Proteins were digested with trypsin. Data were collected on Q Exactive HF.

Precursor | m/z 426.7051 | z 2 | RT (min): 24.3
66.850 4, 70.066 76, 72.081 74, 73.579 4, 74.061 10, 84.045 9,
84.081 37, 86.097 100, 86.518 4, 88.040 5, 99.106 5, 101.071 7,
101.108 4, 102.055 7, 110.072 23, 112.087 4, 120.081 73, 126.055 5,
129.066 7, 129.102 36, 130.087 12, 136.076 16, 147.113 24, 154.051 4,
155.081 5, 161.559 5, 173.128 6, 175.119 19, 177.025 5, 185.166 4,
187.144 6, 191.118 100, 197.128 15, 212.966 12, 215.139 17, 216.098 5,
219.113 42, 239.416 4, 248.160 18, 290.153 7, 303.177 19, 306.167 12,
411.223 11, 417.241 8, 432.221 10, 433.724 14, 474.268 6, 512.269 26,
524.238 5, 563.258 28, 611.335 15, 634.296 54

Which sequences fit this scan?
AFAMEQR
Confidence in the match: confident
Not ruled out: none

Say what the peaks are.
84.045 E-H2O immonium; 101.071 Q immonium; 102.055 E immonium; 112.087 R-NH3 immonium; 120.081 F immonium; 175.119 y1; 191.118 a2; 219.113 b2; 290.153 b3; 303.177 y2; 432.221 y3; 563.258 y4; 634.296 y5

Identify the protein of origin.
Mitochondrial potassium channel ATP-binding subunit (ABCB8, G3MYQ9), residues 441 to 447.

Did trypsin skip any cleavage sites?
Missed sites: 0.

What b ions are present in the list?
b2 and b3.